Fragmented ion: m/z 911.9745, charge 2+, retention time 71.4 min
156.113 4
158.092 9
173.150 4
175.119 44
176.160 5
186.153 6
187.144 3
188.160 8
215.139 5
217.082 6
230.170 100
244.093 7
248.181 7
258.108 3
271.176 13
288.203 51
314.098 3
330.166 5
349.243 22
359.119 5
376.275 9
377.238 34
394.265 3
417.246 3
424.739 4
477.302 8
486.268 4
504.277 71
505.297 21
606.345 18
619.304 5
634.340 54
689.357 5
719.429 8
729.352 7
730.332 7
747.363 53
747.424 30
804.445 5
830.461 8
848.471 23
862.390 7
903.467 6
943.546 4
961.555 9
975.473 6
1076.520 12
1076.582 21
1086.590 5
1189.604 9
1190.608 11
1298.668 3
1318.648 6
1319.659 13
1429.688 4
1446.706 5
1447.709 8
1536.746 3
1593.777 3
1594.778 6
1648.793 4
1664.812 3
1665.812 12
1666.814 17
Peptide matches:
1) [TMT6plex]-FQEITLDQDSEIR, 0.99
Elemental formula: C76[13C]4H128N19[15N]O28
Mass error: +1.8 ppm
Share of listed intensity explained: 86%
Bonds covered: 12 of 12
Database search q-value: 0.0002
Protein's organism: Drosophila melanogaster
Precursor neutral mass: 1821.934 Da
Order taken from the database: none
Annotated peaks: 175.119 = y1; 288.203 = y2; 417.246 = y3; 504.277 = y4; 619.304 = y5; 747.363 = y6; 862.390 = y7; 975.473 = y8; 1076.520 = y9; 1189.604 = y10; 1318.648 = y11; 1446.706 = y12; 377.238 = b1; 505.297 = b2; 634.340 = b3; 747.424 = b4; 848.471 = b5; 961.555 = b6; 1076.582 = b7; 1319.659 = b9; 158.092 = y1-NH3; 271.176 = y2-NH3; 486.268 = y4-H2O; 729.352 = y6-H2O; 730.332 = y6-NH3; 1429.688 = y12-NH3; 830.461 = b5-H2O; 943.546 = b6-H2O; 349.243 = a1; 477.302 = a2; 606.345 = a3; 719.429 = a4; 903.467 = precursor-NH3^2+; 187.144 = internal IT-CO; 215.139 = internal IT; 217.082 = internal SE; 244.093 = internal DQ; 258.108 = internal QE; 330.166 = internal TLD; 359.119 = internal DQD; 230.170 = tag ion; 1190.608 = y10 isotope; 1447.709 = y12 isotope

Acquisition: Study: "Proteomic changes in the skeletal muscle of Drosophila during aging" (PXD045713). The sample was prepared from Drosophila melanogaster. Sample conditions: run type: fraction series; strain: w1118; material: thorax (skeletal muscle), male; mixed conditions: age 1 week and 8 weeks; fraction: 11. The peptides result from digestion with trypsin. The mass spectrometer used was Orbitrap Fusion, with HCD as the fragmentation method.